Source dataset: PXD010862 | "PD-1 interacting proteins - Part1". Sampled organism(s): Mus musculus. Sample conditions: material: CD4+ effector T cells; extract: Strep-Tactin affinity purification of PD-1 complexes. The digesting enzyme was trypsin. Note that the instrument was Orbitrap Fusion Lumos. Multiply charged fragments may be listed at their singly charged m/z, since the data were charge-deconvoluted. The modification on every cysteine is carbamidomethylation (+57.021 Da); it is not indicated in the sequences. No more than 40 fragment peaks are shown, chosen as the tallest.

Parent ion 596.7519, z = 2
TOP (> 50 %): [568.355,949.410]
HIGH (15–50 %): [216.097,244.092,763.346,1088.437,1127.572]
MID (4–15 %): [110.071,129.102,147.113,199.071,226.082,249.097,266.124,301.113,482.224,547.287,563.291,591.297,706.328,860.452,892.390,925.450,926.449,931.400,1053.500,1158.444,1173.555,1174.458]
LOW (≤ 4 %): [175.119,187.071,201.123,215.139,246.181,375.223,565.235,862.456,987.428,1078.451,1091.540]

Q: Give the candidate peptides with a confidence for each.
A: NEGEGDSEEVK (confident)

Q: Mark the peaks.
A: 147.113 is y1, 246.181 is y2, 375.223 is y3, 591.297 is y5, 706.328 is y6, 763.346 is y7, 892.390 is y8, 949.410 is y9, 1078.451 is y10, 244.092 is b2, 301.113 is b3, 129.102 is y1-H2O, 931.400 is y9-H2O, 226.082 is b2-H2O, 216.097 is a2, 187.071 is internal-EG

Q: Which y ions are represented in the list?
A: y1, y2, y3, y5, y6, y7, y8, y9 and y10.